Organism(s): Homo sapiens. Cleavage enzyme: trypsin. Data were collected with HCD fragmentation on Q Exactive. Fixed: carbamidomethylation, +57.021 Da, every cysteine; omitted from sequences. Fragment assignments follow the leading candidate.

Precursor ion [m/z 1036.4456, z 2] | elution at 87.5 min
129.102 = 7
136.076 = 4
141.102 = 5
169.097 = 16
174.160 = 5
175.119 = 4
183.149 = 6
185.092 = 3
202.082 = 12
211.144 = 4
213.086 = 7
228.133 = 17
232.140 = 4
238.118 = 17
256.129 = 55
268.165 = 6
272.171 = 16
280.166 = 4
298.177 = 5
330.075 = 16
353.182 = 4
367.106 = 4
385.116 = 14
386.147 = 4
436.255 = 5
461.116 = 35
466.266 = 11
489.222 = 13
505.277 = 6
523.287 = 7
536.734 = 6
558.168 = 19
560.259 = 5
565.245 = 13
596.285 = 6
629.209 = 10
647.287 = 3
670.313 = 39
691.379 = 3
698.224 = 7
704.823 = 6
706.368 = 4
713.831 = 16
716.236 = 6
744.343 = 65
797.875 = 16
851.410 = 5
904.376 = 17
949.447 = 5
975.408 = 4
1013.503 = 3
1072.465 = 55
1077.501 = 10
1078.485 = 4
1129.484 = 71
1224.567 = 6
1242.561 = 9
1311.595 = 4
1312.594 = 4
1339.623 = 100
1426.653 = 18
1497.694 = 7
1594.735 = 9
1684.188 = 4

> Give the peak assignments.
175.12: y1 +R
272.17: y2 +P
489.22: y4 +GC
560.26: y5 +A
647.29: y6 +S
744.34: y7 +P
904.38: y8 +C
975.41: y9 +A
1072.47: y10 +P
536.73: y10++
1129.48: y11 +G
565.25: y11++
1242.56: y12 +L
1339.62: y13 +P
670.31: y13++
1426.65: y14 +S
713.83: y14++
1497.69: y15 +A
1594.74: y16 +P
797.88: y16++
1224.57: y12-H2O
704.82: y14-H2O++
141.10: internal PA-CO
169.10: internal PA
183.15: internal PL-CO
185.09: internal SP
211.14: internal PL
238.12: internal PAS-H2O
256.13: internal PAS
268.17: internal PLG
280.17: internal SPL-H2O
298.18: internal SPL
353.18: internal PASP
386.15: internal GPAC
436.26: internal PLGPA
466.27: internal PASPL
523.29: internal PASPLG
596.29: internal PLGPAC

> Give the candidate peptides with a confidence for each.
{"CGEMPASPLGPACPSAGCPR": "very high, 99%"}

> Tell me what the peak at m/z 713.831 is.
Ion: y14++. m/z: 713.831. Corresponds to the last 14 residues (SPLGPACPSAGCPR), charge 2+.

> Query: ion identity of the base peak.
m/z 1339.623 is assigned as y13, that is, the last 13 residues (PLGPACPSAGCPR), charge 1+.